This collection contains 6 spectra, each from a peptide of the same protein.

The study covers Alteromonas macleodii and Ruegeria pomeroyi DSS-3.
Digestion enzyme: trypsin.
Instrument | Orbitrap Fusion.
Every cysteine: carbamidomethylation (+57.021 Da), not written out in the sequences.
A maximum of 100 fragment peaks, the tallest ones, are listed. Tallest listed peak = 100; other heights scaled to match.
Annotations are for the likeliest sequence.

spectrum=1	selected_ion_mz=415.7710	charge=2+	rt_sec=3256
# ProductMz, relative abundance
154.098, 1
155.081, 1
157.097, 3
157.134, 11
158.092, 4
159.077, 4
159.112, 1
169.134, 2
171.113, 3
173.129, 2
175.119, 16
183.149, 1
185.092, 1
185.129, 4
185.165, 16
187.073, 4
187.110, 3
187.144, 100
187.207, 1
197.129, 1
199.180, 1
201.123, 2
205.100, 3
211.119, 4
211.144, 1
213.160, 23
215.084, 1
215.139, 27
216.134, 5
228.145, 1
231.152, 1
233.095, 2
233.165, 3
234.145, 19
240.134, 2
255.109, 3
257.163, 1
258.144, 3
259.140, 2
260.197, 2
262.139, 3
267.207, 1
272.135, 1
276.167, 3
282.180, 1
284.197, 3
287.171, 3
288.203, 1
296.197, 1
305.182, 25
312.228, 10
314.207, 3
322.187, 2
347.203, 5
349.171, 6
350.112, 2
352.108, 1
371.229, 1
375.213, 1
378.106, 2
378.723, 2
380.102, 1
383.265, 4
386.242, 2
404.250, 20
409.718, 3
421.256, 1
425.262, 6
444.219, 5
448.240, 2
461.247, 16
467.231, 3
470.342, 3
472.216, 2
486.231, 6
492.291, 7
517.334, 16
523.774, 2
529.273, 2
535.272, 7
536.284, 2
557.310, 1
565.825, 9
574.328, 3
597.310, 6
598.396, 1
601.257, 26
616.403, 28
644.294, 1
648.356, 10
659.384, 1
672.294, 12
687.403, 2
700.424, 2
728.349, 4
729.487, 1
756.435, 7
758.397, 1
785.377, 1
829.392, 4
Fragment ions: 234.145 (y2 +SK), 305.182 (y3 +A), 404.250 (y4 +V), 517.334 (y5 +I), 616.403 (y6 +V), 729.487 (y7 +L), 215.139 (b2 +TL), 314.207 (b3 +V), 216.134 (y2-H2O), 287.171 (y3-H2O), 386.242 (y4-H2O), 598.396 (y6-H2O), 197.129 (b2-H2O), 296.197 (b3-H2O), 187.144 (a2), 159.077 (int AS), 171.113 (int VA), 185.165 (int LV-CO), 213.160 (int LV), 240.134 (int VAS-H2O), 258.144 (int VAS), 284.197 (int IVA), 312.228 (int VIV), 371.229 (int IVAS), 383.265 (int VIVA)
ID: TLVIVASK (confident, 99%)
Probable co-eluting peptide: DRVDDALNATR/3 at m/z 415.88, with 175.119 (y1), 272.135 (b2), 276.167 (y2), 347.203 (y3), 461.247 (y4), 486.231 (b4), 574.328 (y5), 601.257 (b5), 672.294 (b6), 785.377 (b7)

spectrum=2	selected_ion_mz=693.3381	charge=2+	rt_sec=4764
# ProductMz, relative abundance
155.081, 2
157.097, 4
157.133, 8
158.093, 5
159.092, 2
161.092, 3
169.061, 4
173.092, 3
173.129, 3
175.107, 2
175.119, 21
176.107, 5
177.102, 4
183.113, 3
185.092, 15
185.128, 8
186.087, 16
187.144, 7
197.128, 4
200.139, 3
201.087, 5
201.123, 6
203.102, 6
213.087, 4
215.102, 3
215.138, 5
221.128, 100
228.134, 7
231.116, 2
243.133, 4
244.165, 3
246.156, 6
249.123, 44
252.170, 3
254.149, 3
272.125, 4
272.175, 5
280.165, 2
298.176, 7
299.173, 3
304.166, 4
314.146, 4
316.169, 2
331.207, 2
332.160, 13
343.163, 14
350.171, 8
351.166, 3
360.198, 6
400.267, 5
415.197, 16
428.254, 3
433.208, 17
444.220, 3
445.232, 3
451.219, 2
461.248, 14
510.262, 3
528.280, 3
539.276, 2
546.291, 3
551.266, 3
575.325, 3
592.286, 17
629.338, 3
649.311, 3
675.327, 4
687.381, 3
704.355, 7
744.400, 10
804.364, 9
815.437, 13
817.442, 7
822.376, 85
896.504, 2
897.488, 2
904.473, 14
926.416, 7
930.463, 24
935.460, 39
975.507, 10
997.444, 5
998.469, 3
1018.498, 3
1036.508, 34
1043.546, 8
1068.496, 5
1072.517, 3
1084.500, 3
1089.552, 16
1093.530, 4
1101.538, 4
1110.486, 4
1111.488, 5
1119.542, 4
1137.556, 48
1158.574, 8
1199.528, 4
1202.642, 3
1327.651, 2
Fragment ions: 175.119 (y1 +R), 246.156 (y2 +A), 360.198 (y3 +N), 461.248 (y4 +T), 592.286 (y5 +M), 822.376 (y7 +ET), 935.460 (y8 +I), 1036.508 (y9 +T), 1137.556 (y10 +T), 249.123 (b2 +TF), 350.171 (b3 +T), 451.219 (b4 +T), 158.093 (y1-NH3), 444.220 (y4-NH3), 804.364 (y7-H2O), 1018.498 (y9-H2O), 1119.542 (y10-H2O), 231.116 (b2-H2O), 332.160 (b3-H2O), 433.208 (b4-H2O), 546.291 (b5-H2O), 221.128 (a2), 175.107 (int TT-CO), 185.092 (int TT-H2O), 186.087 (int NA), 187.144 (int TI-CO), 197.128 (int TI-H2O), 203.102 (int TT), 215.138 (int TI), 243.133 (int IE), 445.232 (int TTIE)
ID: TFTTIETMTNAR (confident, 99%)

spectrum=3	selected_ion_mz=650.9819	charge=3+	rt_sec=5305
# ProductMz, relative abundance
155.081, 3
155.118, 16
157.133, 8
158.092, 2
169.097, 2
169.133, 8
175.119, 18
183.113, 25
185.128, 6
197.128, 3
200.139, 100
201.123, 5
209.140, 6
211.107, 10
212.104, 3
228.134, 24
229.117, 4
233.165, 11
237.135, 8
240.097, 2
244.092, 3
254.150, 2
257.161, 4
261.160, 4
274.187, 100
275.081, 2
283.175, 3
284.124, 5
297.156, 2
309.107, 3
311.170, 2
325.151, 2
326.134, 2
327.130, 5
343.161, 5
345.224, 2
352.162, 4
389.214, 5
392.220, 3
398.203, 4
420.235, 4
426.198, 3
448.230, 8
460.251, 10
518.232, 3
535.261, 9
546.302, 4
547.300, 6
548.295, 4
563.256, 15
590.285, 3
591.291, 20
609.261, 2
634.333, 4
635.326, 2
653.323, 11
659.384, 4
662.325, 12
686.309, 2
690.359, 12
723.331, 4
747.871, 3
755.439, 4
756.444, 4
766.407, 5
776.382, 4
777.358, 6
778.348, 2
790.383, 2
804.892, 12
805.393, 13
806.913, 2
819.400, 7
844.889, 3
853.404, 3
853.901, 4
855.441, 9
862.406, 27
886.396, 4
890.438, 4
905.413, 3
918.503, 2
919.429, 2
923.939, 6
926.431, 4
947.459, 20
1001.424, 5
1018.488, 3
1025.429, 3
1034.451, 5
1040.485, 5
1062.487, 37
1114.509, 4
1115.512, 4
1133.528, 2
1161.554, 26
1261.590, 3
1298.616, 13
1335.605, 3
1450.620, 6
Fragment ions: 175.119 (y1 +R), 274.187 (y2 +V), 389.214 (y3 +D), 460.251 (y4 +A), 591.291 (y5 +M), 690.359 (y6 +V), 819.400 (y7 +E), 890.438 (y8 +A), 947.459 (y9 +G), 1062.487 (y10 +D), 1161.554 (y11 +V), 1298.616 (y12 +H), 747.871 (y14++ +PV), 776.382 (y15++ +G), 804.892 (y16++ +G), 862.406 (y17++ +D), 228.134 (b2 +NL), 343.161 (b3 +D), 653.323 (b7), 790.383 (b8 +H), 1261.590 (b13), 158.092 (y1-NH3), 257.161 (y2-NH3), 853.404 (y17-H2O++), 211.107 (b2-NH3), 325.151 (b3-H2O), 326.134 (b3-NH3), 1115.512 (b12-NH3), 200.139 (a2), 155.081 (int GP), 169.133 (int PV-CO), 197.128 (int PV), 201.123 (int LD-CO), 209.140 (int VH-CO), 212.104 (int GGP), 229.117 (int LD), 237.135 (int VH), 244.092 (int DGA), 254.150 (int GPV), 311.170 (int GGPV), 327.130 (int DGGP), 352.162 (int HVD), 805.393 (y16++ 13C), 853.901 (y17-H2O++ 13C)
ID: NLDGGPVHVDGAEVMADVR (confident, 99%)

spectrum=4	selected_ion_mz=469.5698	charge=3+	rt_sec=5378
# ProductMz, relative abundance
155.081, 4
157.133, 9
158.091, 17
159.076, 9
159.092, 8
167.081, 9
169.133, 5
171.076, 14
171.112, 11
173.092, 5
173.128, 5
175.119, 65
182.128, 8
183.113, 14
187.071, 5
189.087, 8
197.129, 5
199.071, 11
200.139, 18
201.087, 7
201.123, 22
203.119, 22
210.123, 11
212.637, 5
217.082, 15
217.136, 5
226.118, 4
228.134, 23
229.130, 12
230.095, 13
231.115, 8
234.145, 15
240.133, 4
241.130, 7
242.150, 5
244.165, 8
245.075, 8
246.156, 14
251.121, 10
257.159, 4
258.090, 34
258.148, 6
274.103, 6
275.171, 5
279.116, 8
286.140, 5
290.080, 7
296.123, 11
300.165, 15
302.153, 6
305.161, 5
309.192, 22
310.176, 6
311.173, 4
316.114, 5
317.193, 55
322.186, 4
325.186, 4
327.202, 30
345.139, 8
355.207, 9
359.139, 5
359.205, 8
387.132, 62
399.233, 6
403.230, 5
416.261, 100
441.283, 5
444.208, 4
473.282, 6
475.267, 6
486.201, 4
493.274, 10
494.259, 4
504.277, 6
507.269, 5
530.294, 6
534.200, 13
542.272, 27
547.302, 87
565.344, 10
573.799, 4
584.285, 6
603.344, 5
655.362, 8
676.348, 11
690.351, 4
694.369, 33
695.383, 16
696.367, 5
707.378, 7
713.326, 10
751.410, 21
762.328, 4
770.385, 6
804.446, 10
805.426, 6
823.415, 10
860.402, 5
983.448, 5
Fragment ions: 175.119 (y1 +R), 246.156 (y2 +A), 317.193 (y3 +A), 416.261 (y4 +V), 547.302 (y5 +M), 694.369 (y6 +F), 823.415 (y7 +E), 983.448 (y8 +C), 228.134 (b2 +QV), 327.202 (b3 +V), 584.285 (b5 +PC), 713.326 (b6 +E), 860.402 (b7 +F), 158.091 (y1-NH3), 229.130 (y2-NH3), 300.165 (y3-NH3), 399.233 (y4-NH3), 210.123 (b2-H2O), 309.192 (b3-H2O), 310.176 (b3-NH3), 200.139 (a2), 169.133 (int VP-CO), 171.112 (int VA), 197.129 (int VP), 203.119 (int MV-CO), 230.095 (int PC-CO), 231.115 (int MV), 242.150 (int VAA), 251.121 (int FM-CO), 258.090 (int PC), 279.116 (int FM), 290.080 (int CE), 302.153 (int MVA), 387.132 (int PCE), 486.201 (int VPCE), 534.200 (int PCEF)
ID: QVVPCEFMVAAR (confident, 99%)
Probable co-eluting peptide: TRPPLADIGYFR/3 at m/z 469.26, with 322.186 (y2), 355.207 (b3), 542.272 (y4), 565.344 (b5), 751.410 (b7), 770.385 (y6)

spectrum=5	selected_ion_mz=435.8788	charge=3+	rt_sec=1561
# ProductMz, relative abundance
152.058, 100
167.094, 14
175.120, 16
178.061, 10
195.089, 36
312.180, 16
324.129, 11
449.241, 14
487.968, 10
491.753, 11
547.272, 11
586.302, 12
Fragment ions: 175.120 (y1 +R), 312.180 (y2 +H), 449.241 (y3 +H), 586.302 (y4 +H), 491.753 (y8++), 195.089 (b2 +GH), 324.129 (b3 +E), 547.272 (y9-H2O++), 167.094 (a2)
ID: GHEPDLAHHHR (confident, 99%)

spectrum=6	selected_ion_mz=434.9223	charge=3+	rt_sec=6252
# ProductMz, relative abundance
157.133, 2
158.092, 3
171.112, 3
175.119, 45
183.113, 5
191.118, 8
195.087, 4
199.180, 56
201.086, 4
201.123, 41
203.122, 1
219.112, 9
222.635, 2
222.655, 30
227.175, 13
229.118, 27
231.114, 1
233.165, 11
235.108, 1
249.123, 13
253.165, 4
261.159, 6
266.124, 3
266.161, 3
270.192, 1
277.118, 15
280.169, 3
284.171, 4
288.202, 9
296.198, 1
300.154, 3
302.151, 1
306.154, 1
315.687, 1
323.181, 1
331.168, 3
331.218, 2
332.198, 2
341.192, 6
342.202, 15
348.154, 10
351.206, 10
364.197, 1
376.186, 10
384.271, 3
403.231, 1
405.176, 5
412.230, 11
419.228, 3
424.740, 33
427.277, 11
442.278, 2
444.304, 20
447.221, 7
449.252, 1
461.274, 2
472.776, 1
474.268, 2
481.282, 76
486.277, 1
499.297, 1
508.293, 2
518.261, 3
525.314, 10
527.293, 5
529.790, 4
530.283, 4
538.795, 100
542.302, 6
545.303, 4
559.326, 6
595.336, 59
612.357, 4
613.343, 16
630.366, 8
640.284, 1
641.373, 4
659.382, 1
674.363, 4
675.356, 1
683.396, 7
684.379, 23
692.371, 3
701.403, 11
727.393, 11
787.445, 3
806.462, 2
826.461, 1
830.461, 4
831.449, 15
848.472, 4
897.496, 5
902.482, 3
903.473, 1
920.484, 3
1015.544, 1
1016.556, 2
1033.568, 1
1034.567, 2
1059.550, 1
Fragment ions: 175.119 (y1 +R), 331.218 (y2 +R), 444.304 (y3 +L), 222.655 (y3++), 559.326 (y4 +D), 280.169 (y4++), 630.366 (y5 +A), 315.687 (y5++), 701.403 (y6 +A), 351.206 (y6++), 848.472 (y7 +F), 424.740 (y7++), 481.282 (y8++ +L), 538.795 (y9++ +D), 595.336 (y10++ +L), 227.175 (b2 +IL), 342.202 (b3 +D), 158.092 (y1-NH3), 427.277 (y3-NH3), 542.302 (y4-NH3), 612.357 (y5-H2O), 613.343 (y5-NH3), 683.396 (y6-H2O), 684.379 (y6-NH3), 830.461 (y7-H2O), 831.449 (y7-NH3), 1059.550 (y9-NH3), 529.790 (y9-H2O++), 530.283 (y9-NH3++), 199.180 (a2), 191.118 (int FA-CO), 201.123 (int LD-CO), 219.112 (int FA), 229.118 (int LD), 233.165 (int LF-CO), 261.159 (int LF), 270.192 (int LR), 300.154 (int ADL), 332.198 (int LFA), 376.186 (int DLF), 403.231 (int LFAA), 405.176 (int FAAD), 447.221 (int DLFA)
ID: ILDLFAADLRR (confident, 99%)

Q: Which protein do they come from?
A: Glucose-6-phosphate isomerase (pgi, Q5LRS9, Ruegeria pomeroyi).

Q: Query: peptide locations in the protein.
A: ILDLFAADLRR (17-27), NLDGGPVHVDGAEVMADVR (92-110), TLVIVASK (189-196), TFTTIETMTNAR (197-208), QVVPCEFMVAAR (382-393), GHEPDLAHHHR (394-404).

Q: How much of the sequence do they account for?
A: 73 of 539 amino acid residues (14%).